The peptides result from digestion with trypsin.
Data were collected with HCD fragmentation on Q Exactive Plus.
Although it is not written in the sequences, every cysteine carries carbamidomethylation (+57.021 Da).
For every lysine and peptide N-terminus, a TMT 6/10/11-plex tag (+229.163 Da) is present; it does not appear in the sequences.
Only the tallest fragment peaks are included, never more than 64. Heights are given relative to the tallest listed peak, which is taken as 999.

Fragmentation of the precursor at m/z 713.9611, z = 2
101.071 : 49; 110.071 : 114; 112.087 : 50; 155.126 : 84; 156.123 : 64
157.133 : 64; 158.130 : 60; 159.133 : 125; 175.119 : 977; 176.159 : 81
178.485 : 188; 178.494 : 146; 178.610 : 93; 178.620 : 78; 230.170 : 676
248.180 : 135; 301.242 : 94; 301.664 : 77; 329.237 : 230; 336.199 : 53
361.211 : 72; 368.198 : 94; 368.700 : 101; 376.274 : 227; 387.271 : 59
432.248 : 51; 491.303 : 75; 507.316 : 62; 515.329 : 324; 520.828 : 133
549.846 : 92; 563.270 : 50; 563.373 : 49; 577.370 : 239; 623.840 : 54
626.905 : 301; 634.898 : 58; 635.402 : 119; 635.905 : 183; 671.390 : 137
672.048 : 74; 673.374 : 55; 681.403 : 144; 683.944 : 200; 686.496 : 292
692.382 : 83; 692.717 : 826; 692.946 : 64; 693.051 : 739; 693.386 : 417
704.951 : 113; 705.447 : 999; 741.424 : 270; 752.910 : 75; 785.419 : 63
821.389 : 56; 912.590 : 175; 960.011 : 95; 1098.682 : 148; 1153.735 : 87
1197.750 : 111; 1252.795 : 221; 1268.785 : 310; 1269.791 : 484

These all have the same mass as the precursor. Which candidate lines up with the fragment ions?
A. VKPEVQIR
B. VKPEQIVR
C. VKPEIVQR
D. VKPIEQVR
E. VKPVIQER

Answer: B, VKPEQIVR.

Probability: 95%
Interpreted peaks: 705.45 = prec-NH3 2+, 175.12 = y(1), 230.17 = cleaved tag, 515.33 = y(4), 626.91 = b(7) 2+, 686.50 = b(2), 741.42 = y(6), 577.37 = b(6) 2+, 329.24 = b(1), 1252.80 = b(7), 912.59 = b(4), 1098.68 = y(7), 520.83 = b(5) 2+, 704.95 = prec-H2O 2+, 301.24 = a(1), 549.85 = y(7) 2+, 1153.74 = b(6), 387.27 = y(3), 112.09 = R-NH3 immonium, 101.07 = Q immonium